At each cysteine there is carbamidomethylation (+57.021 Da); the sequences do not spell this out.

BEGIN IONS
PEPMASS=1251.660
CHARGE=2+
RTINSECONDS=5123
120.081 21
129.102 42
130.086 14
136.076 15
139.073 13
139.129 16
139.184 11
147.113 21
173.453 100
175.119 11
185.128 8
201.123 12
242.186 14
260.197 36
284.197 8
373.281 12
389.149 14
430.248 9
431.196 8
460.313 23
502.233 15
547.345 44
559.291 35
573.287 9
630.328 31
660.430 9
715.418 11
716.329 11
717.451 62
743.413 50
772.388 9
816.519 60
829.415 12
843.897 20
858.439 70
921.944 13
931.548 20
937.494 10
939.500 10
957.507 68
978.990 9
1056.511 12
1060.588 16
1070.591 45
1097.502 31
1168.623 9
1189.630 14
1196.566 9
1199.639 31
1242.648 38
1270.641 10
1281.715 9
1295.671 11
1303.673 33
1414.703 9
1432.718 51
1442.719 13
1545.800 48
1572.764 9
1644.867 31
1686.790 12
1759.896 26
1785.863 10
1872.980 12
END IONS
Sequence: KLGMEALDVIENEEDVGLSSIIK (confidence 0.99)
Monoisotopic mass: 2501.2935 Da | Cleavages seen: 20 of 22 | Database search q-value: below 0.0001 | Observed mass: 2501.305 Da | Order not shown by the fragments: K1-L2, G3-M4
Marked peaks: b8 (858.439) | b9 (957.507) | y7 (717.451) | y8 (816.519) | y13 (1432.718) | b7 (743.413) | y14 (1545.800) | b10 (1070.591) | y5 (547.345) | y1-H2O (129.102) | precursor-H2O++ (1242.648) | y2 (260.197) | b5 (559.291) | y12 (1303.673) | y15 (1644.867) | b6 (630.328) | b11 (1199.639) | y16 (1759.896) | y4 (460.313) | y1 (147.113) | y9 (931.548) | b15++ (843.897) | y10 (1060.588) | y11 (1189.630) | b2 (242.186) | GMEA internal (389.149) | y1-NH3 (130.086) | b17++ (921.944) | b13 (1442.719) | y3 (373.281) | b20-H2O++ (1056.511) | b15 (1686.790) | y17 (1872.980) | LS internal (201.123) | b12-H2O (1295.671) | a7 (715.418) | b9-H2O (939.500) | b16 (1785.863) | y13-H2O (1414.703) | b4 (430.248) | y6 (660.430) | LGME internal (431.196) | AL internal (185.128)

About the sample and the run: Species listed for the study: Sulfurospirillum multivorans and Sulfurospirillum cavolei NBRC 109482. Sample conditions: material: cells; extract: crude extract, short SDS gel cleanup. Peptides were generated by digestion with trypsin. The instrument was Orbitrap Fusion, and the fragmentation method was HCD.